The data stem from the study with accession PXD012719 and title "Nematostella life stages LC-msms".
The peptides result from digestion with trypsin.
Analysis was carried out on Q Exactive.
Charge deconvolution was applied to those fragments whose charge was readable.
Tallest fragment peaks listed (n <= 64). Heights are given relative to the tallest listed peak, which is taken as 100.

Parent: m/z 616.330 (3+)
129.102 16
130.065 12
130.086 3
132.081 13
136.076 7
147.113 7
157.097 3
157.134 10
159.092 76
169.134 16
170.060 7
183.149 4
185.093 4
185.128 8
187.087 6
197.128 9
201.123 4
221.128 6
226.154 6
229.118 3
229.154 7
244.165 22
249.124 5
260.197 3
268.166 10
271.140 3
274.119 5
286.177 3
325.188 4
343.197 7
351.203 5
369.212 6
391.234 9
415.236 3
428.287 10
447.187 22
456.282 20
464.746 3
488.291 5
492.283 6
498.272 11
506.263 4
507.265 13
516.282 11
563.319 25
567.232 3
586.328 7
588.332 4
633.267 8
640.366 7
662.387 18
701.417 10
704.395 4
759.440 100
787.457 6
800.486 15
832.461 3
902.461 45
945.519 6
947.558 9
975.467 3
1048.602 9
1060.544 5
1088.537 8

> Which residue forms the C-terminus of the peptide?
That is lysine (K).

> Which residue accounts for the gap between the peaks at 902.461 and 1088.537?
A gap of 186.076 fits tryptophan (W), residue mass 186.079.

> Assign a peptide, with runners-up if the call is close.
KVDIPSFDWPVATFPK [0.99]

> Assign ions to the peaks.
y1+ at 147.11, y2+ at 244.17, y3+ at 391.23, y4+ at 492.28, y5+ at 563.32, y6+ at 662.39, y7+ at 759.44, y8+ at 945.52, y9+ at 1060.54, b3+ at 343.20, b4+ at 456.28, b6+ at 640.37, b8+ at 902.46, b9+ at 1088.54, y1-H2O+ at 129.10, y1-NH3+ at 130.09, y2-H2O+ at 226.15, y8-NH3++ at 464.75, b3-H2O+ at 325.19, b5-H2O++ at 268.17, a4+ at 428.29, internal PS-CO at 157.10, internal PV-CO at 169.13, internal PS at 185.09, internal PV at 197.13, internal DI-CO at 201.12, internal TF-CO at 221.13, internal DI at 229.12, internal TF at 249.12, internal PVAT at 369.21, internal PSFD at 447.19, internal PVATF at 516.28, internal PSFDW at 633.27, imm. W at 159.09

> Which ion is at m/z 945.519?
m/z 945.519 is labelled y8+, which refers to the last 8 residues (WPVATFPK), charge 1+.

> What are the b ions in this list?
b3, b4, b6, b8 and b9.